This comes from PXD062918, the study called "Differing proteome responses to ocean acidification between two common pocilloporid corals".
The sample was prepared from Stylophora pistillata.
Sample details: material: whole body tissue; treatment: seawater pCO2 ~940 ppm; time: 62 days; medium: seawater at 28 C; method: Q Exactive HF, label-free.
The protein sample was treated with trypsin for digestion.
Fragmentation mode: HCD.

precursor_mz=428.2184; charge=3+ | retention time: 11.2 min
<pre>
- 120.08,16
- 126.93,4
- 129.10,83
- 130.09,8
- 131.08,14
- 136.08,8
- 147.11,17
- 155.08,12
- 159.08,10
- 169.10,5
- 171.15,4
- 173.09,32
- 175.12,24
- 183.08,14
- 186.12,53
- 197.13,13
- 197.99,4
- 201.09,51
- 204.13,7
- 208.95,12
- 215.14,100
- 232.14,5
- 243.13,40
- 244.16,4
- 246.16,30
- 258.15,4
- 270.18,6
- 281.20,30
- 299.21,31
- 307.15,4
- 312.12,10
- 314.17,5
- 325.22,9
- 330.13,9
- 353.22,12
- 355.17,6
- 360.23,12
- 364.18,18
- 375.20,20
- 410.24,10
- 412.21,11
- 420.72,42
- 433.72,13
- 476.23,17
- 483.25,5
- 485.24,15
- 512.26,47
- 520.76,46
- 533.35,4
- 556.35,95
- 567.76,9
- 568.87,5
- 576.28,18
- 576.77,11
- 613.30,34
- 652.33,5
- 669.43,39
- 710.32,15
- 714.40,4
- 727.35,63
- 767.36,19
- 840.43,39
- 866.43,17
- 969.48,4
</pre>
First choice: LEAELNTHEAR - 99%
Modifications: none; Formula: C53H87N17O20; Mass error: +1.6 ppm; Bond coverage: 9 of 10; Neutral mass: 1281.633 Da; Residues whose order the peaks leave open: L1-E2
Interpreted peaks:
mz,ion
175.12,y1
246.16,y2
375.20,y3
512.26,y4
613.30,y5
307.15,y5(2+)
727.35,y6
364.18,y6(2+)
840.43,y7
420.72,y7(2+)
969.48,y8
485.24,y8(2+)
520.76,y9(2+)
243.13,b2
314.17,b3
710.32,y6-NH3
355.17,y6-H2O(2+)
412.21,y7-NH3(2+)
476.23,y8-H2O(2+)
576.28,y10-H2O(2+)
576.77,y10-NH3(2+)
652.33,b6-H2O
215.14,a2
173.09,internal EA-CO
183.08,internal EA-H2O
201.09,internal EA
312.12,internal EAE-H2O
330.13,internal EAE